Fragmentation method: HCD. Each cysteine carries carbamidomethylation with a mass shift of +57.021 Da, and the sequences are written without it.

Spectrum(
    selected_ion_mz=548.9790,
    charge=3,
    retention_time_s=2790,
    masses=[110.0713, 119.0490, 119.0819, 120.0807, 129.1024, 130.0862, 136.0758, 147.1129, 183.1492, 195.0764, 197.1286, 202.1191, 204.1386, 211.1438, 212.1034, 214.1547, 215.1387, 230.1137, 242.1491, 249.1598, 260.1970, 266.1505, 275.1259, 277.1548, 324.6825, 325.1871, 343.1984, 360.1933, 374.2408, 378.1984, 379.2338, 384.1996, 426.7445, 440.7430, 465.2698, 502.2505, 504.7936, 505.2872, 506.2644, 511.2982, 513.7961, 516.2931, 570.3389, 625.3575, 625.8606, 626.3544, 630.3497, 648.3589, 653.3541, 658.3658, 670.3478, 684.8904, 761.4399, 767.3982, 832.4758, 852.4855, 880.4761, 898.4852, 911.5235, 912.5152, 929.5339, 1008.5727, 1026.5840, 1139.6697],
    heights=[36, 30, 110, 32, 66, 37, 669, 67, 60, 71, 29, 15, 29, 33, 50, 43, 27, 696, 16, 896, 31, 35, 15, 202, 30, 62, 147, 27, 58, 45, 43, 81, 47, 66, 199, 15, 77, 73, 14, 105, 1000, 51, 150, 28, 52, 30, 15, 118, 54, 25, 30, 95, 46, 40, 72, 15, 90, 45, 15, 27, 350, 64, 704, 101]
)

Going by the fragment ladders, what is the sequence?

A neutral mass of 1643.915 Da follows from the precursor at m/z 548.9790 with charge 3+.

y series from the C-terminal end, starting value H2O + H+ (19.018):
y1 147.1129: +128.0951 = K
y2 260.1970: +113.0841 = L/I
y3 374.2408: +114.0438 = N
y4 511.2982: +137.0574 = H
y5 648.3589: +137.0607 = H
y6 761.4399: +113.0810 = L/I
y7 832.4758: +71.0359 = A
y8 929.5339: +97.0581 = P
y9 1026.5840: +97.0501 = P
y10 1139.6697: +113.0857 = L/I
Gap from the last y ion to MH+: 505.25 = unidentified residues

We read the b series from the N-terminus, starting from a proton (1.007):
b2 277.1548: +276.1475 = tentatively L/I + Y, order unknown
b3 378.1984: +101.0436 = T
b4 506.2644: +128.0660 = Q

Putting the steps together: <276.1475>TQLPPALHHNLK. This is not a full sequence. Mass does not tell L from I, so L stands for either.

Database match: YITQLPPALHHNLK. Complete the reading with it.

YI weighs 276.147, for the gap of 276.1475.
Whole peptide: calculated 1643.915 Da, measured 1643.915.

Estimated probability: 0.99
Fragment assignments: immonium H at 110.0713; y1-H2O at 129.1024; y1-NH3 at 130.0862; immonium Y at 136.0758; y1 at 147.1129; int LP-CO at 183.1492; int IT-H2O at 197.1286; int TQ-CO at 202.1191; int LP at 211.1438; int TQ-H2O at 212.1034; int QL-CO at 214.1547; int IT at 215.1387; int TQ at 230.1137; int QL at 242.1491; a2 at 249.1598; y2 at 260.1970; int PPA at 266.1505; int HH at 275.1259; b2 at 277.1548; y5++ at 324.6825; int ITQ-H2O at 325.1871; int ITQ at 343.1984; b3-H2O at 360.1933; y3 at 374.2408; b3 at 378.1984; int LPPA at 379.2338; y8++ at 465.2698; int LHHN at 502.2505; y9-NH3++ at 505.2872; b4 at 506.2644; y4 at 511.2982; y9++ at 513.7961; int PPALH at 516.2931; y10++ at 570.3389; y11-NH3++ at 625.8606; y5 at 648.3589; int PPALHH at 653.3541; y12++ at 684.8904; y6 at 761.4399; y7 at 832.4758; y8 at 929.5339; y9 at 1026.5840; y10 at 1139.6697